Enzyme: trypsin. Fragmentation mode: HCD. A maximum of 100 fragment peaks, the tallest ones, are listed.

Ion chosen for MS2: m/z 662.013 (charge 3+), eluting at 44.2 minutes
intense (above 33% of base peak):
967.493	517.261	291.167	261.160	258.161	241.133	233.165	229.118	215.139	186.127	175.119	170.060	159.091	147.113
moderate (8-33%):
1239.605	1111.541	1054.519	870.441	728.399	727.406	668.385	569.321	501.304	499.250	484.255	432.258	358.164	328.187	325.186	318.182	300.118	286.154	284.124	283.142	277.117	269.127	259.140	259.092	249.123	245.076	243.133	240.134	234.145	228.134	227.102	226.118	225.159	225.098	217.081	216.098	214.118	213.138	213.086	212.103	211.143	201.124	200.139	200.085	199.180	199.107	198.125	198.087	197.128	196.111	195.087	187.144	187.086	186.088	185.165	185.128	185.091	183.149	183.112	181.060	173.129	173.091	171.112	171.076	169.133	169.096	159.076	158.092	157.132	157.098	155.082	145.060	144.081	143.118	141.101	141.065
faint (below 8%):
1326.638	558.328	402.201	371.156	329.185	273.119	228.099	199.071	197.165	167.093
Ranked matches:
* FLGVGLASGAGSPSDVHSLGR [0.99]
Molecular formula: C86H138N26O28; Calculated monoisotopic mass: 1983.0174 Da; Share of listed intensity explained: 25%; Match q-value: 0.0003; Neutral mass: 1983.017 Da; Stretches of unproven order: F1-L2, V4-A7, G9-A10, S14-D15, S18-G20
What each peak is: y1 = 175.119; y4 = 432.258; y5 = 569.321; y6 = 668.385; y8 = 870.441; y9 = 967.493; y9 2+ = 484.255; y10 = 1054.519; y11 = 1111.541; y13 = 1239.605; y14 = 1326.638; b2 = 261.160; b3 = 318.182; y1-NH3 = 158.092; b8-H2O = 727.406; a2 = 233.165; internal GAG = 186.088; internal ASG-H2O = 198.087; internal GVG = 214.118; internal ASG = 216.098; internal SGAG = 273.119; internal PSD = 300.118; internal GLAS = 329.185